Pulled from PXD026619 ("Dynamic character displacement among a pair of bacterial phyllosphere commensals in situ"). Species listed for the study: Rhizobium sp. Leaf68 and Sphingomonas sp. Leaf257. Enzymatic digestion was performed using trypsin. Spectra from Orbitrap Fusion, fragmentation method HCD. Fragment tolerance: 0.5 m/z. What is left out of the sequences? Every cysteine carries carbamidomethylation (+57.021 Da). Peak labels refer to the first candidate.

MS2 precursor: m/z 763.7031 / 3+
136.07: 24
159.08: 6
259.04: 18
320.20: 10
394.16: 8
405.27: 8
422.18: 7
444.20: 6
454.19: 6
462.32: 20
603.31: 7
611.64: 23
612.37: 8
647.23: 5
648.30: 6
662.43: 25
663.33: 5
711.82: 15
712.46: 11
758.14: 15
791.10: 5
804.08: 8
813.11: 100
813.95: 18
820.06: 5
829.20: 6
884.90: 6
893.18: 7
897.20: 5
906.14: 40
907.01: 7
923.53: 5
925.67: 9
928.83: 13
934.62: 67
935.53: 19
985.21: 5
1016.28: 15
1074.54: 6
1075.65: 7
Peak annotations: 923.53 y8; 611.64 y11^2 +PSD; 662.43 y12^2 +T; 711.82 y13^2 +V; 813.11 y15^2 +TT; 906.14 y16^2 +W; 934.62 y17^2 +G; 1016.28 y18^2 +Y; 259.04 b3 +SGN; 422.18 b4 +Y; 804.08 y15-H2O^2; 925.67 y17-H2O^2; 405.27 b4-NH3; 647.23 b6-H2O; 648.30 b6-NH3; 394.16 a4; 462.32 y8^2 or b5-NH3; 758.14 p-H2O^3; 136.07 imm. Y; 159.08 imm. W
Sequence: SGNYGWTTVTPSDASSTVFRR
How sure: very likely
Modified residues: none
Precursor mass error: +2.3 ppm
Share of listed intensity explained: 73%
Cleavages seen: 8 of 20
Source protein: PhoX family phosphatase (HKX05_15555, A0A7Y7QWW3)
Position in protein: 386-406
Precursor neutral mass: 2288.087 Da
Order not shown by the fragments: S1-N3, P11-D13, A14-R21